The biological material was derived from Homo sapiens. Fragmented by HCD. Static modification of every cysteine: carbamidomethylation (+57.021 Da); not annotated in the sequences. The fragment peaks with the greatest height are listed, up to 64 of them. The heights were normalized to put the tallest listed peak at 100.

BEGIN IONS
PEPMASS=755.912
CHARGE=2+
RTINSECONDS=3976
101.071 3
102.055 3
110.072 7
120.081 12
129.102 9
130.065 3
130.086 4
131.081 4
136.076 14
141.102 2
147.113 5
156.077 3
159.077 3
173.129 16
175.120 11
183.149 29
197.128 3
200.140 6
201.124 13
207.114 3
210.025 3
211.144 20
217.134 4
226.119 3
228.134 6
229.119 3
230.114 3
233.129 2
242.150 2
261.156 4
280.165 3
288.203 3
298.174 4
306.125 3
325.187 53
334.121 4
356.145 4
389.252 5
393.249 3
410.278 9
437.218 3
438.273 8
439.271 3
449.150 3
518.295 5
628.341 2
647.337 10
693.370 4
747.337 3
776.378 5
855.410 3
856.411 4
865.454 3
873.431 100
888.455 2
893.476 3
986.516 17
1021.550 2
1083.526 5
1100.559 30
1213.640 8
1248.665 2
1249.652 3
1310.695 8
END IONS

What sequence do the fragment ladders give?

From precursor m/z 755.912 and charge 2+, the neutral mass comes to 1509.809 Da.

y ladder from the C-terminus, baseline water + proton = 19.018:
y1 175.120: +156.102 = R
y2 288.203: +113.083 = L/I
y3 389.252: +101.049 = T
y4 518.295: +129.043 = E
y5 647.337: +129.042 = E
y6 776.378: +129.041 = E
y7 873.431: +97.053 = P
y8 986.516: +113.085 = L/I
y9 1100.559: +114.043 = N
y10 1213.640: +113.081 = L/I
y11 1310.695: +97.055 = P
From the end of the y ladder to the whole peptide (MH+): 200.12 = a gap (could be L/I + S, or T + V, in either order)

b series, read from the N-terminus, starting from a proton (1.007):
b2 201.124: +200.117 = a gap (could be L/I + S, or T + V, in either order)
b3 298.174: +97.050 = P

Reading, N- to C-terminus: (200.117 Da)PLNLPEEETLR (unresolved stretches are given as masses). Each L may be isoleucine.

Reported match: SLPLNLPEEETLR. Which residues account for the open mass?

SL weighs 200.116, for the gap of 200.117.
Peptide mass: 1509.804 Da (calculated).

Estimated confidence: very strong
Peaks accounted for: E immonium 102.055, a2+ 173.129, y1+ 175.120, internal LP-CO 183.149, internal LN-CO 200.140, b2+ 201.124, internal LP 211.144, internal LN 228.134, b3-H2O+ 280.165, y2+ 288.203, b3+ 298.174, internal PLN 325.187, internal PEE 356.145, y3+ 389.252, b4-H2O+ 393.249, y7++ 437.218, internal LPLN 438.273, y4+ 518.295, y5+ 647.337, y6+ 776.378, y7-NH3+ 856.411, y7+ 873.431, y8+ 986.516, y9-NH3+ 1083.526, y9+ 1100.559, y10+ 1213.640, y11+ 1310.695